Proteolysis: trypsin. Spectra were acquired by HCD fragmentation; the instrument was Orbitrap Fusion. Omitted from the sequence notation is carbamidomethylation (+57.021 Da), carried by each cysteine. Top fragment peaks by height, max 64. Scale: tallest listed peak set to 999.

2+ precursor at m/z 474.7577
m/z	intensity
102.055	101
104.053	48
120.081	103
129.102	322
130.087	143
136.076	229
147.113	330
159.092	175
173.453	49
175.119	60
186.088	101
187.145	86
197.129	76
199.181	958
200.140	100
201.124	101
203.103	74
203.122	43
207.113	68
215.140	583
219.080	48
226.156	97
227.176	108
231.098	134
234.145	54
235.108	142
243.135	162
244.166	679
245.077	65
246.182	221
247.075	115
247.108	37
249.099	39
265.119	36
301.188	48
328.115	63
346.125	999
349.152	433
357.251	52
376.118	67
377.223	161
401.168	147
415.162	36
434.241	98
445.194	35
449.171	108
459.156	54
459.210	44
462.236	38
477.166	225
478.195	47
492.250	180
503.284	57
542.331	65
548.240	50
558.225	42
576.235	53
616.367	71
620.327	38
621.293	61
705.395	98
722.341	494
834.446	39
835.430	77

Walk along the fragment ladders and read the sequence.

Taking the precursor at m/z 474.7577 with its charge of 2+, we get a neutral mass of 947.501 Da.

The y series goes from the C-terminus, and its starting value is water plus a proton (19.018):
y1 147.113: +128.095 = K
y2 246.182: +99.069 = V
y3 377.223: +131.041 = M
y4 492.250: +115.027 = D
y5 621.293: +129.043 = E
y6 722.341: +101.048 = T
y7 835.430: +113.089 = L/I
From the end of the y ladder to the whole peptide (MH+): 113.08 = L/I

LITEDMVK, calculated mass 947.500 Da, is the peptide that was matched. The ladders do not distinguish L from I.

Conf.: high
Peaks accounted for: 346.125 [internal TED] | 199.181 [a2] | 722.341 [y6] | 147.113 [y1] | 129.102 [y1-H2O] | 477.166 [internal TEDM] | 246.182 [y2] | 492.250 [y4] | 377.223 [y3] | 130.087 [y1-NH3] | 227.176 [b2] | 102.055 [Imm-E] | 835.430 [y7] | 376.118 [internal EDM] | 328.115 [internal TED-H2O] | 621.293 [y5] | 104.053 [Imm-M] | 459.210 [internal ITED]